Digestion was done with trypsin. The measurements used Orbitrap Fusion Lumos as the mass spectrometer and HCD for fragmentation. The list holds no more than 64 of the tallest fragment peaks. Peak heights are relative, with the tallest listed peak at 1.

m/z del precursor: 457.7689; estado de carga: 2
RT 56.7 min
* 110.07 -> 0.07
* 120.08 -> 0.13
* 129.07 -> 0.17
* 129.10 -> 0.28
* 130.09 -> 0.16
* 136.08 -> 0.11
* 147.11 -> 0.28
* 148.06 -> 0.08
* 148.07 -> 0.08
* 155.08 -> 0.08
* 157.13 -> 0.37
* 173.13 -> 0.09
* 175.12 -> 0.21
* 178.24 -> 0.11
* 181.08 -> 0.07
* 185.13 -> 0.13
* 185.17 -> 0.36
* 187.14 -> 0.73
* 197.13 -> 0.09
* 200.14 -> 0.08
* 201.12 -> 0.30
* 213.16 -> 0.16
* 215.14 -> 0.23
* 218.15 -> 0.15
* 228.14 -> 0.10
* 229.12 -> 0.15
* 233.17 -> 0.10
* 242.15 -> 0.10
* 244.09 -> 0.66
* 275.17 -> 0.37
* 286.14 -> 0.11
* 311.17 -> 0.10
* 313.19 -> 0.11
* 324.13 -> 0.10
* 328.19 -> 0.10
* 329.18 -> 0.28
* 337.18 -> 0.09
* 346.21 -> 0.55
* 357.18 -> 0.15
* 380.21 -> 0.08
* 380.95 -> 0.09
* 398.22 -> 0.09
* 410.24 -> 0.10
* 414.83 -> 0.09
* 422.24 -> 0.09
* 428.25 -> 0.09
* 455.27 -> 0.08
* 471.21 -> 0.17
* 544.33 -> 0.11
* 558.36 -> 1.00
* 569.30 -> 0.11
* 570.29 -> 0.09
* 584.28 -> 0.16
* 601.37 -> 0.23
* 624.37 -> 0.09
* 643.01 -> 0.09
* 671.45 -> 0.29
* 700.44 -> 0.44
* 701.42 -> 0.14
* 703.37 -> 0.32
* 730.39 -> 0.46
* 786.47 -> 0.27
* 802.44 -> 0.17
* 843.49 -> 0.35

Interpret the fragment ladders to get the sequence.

Given a precursor m/z of 457.7689 and a charge of 2+, the neutral mass equals 913.523 Da.

y series read C-terminus first; origin at water plus a proton (19.018):
y1 147.11: +128.09 = K
y2 218.15: +71.04 = A
y3 275.17: +57.02 = G
y4 346.21: +71.04 = A
y6 558.36: +212.15 = a gap that may be L/I + V (this step gives no order)
y7 671.45: +113.09 = L/I
y8 786.47: +115.02 = D
y9 843.49: +57.02 = G
What remains between the final y ion and the whole peptide (MH+)? 71.04 = A

b series, N-terminal end first, starting from the mass of a proton (1.007):
b? 129.07: +128.06 = a gap that may be Q, or A + G (this step gives no order)
b? 244.09: +115.02 = D
b? 357.18: +113.09 = L/I

So far the sequence reads AGDL<gap 212.15>AGAK, with masses in place of the unread parts. Each L may be isoleucine.

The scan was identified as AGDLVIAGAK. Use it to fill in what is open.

- VI: calculated 212.152, observed 212.15
Peptide mass: 913.523 Da (calculated).

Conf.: 99%
Peaks accounted for: 129.07 -> b2; 129.10 -> y1-H2O; 130.09 -> y1-NH3; 147.11 -> y1; 200.14 -> y2-H2O; 201.12 -> y2-NH3; 218.15 -> y2; 242.15 -> int(IAG); 244.09 -> b3; 275.17 -> y3; 286.14 -> int(GDL); 313.19 -> int(IAGA); 329.18 -> y4-NH3; 346.21 -> y4; 357.18 -> b4; 558.36 -> y6; 671.45 -> y7; 786.47 -> y8; 843.49 -> y9